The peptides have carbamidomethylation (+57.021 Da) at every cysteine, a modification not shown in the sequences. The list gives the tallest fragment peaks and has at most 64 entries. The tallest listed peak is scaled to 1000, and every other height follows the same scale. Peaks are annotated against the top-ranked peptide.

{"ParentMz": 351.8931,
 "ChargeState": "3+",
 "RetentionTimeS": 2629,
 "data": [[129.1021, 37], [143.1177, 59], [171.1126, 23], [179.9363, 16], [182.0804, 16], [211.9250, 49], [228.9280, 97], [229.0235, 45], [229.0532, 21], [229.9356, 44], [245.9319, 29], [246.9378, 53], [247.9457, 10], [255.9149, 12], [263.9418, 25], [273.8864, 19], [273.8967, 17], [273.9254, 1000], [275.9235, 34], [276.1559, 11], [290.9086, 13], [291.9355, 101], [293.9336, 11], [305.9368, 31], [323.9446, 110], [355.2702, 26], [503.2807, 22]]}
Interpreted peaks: y2 +KE at 276.1559; y5 +GGI at 503.2807; b3 +KIL at 355.2702
Potential peptides:
1. KILPVGGIKE 90%
Mods: none
Theoretical neutral mass: 1052.6594 Da
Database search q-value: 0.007
Organism: Homo sapiens
Observed mass: 1052.657 Da
Stretches of unproven order: K1-L3, P4-V5, G6-I8, K9-E10

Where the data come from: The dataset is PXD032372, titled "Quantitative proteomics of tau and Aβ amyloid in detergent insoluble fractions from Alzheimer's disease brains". Biological source: Homo sapiens. The sample: material: frontal cortex; clinical group: Alzheimer's disease. Peptides were generated by digestion with Lys-N. Mass spectrometer Orbitrap Eclipse, fragmentation HCD.